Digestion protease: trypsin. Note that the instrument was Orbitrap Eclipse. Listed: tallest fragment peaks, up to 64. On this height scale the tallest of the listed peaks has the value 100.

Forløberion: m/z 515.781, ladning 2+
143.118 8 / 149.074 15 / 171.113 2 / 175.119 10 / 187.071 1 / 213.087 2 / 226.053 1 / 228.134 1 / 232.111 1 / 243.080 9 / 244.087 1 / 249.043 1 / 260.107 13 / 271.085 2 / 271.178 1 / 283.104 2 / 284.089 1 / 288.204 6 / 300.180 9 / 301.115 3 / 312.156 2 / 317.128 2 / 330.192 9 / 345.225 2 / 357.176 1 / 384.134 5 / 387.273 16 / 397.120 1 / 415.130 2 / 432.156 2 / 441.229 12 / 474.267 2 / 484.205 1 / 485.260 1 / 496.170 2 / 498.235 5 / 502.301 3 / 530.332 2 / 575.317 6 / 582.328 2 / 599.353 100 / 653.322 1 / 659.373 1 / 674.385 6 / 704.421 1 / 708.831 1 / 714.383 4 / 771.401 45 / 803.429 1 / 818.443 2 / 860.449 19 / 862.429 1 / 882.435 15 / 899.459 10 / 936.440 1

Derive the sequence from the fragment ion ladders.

The neutral mass is 1029.547 Da for the 2+ precursor at m/z 515.781.

y ladder, read from the C-terminal end, beginning with water plus a proton (19.018):
y1 175.119: +156.101 = R
y3 345.225: +170.106 = a gap that could be A + V, or G + L/I
y4 474.267: +129.042 = E
y5 575.317: +101.050 = T
y6 674.385: +99.068 = V
y7 803.429: +129.044 = E
y8 860.449: +57.020 = G
MH+ - last y ion: 170.11 = a gap that could be A + V, or G + L/I

In the b series, reading runs from the N-terminus and begins at a proton (1.007):
b2 171.113: +170.106 = a gap that could be A + V, or G + L/I
b3 228.134: +57.021 = G
b4 357.176: +129.042 = E

The steps fix <gap 170.106>GEVTE<gap 170.106>R, where a mass stands for residues that they leave open.

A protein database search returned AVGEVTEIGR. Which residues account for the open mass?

Gap 170.106 -> AV (170.106)
Gap 170.106 -> IG (170.106)
Total: 1029.545 Da calculated, 1029.547 Da from the precursor.

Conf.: high, 98%
Fragment assignments: 860.449 y8, 175.119 y1, 143.118 a2, 575.317 y5, 674.385 y6, 171.113 b2, 474.267 y4, 345.225 y3, 228.134 b3, 803.429 y7, 357.176 b4
Probably mixed in: MQGDPDVLR (2+), giving 260.107 b2, 288.204 y2, 317.128 b3, 387.273 y3, 432.156 b4, 502.301 y4, 599.353 y5, 714.383 y6, 771.401 y7, 899.459 y8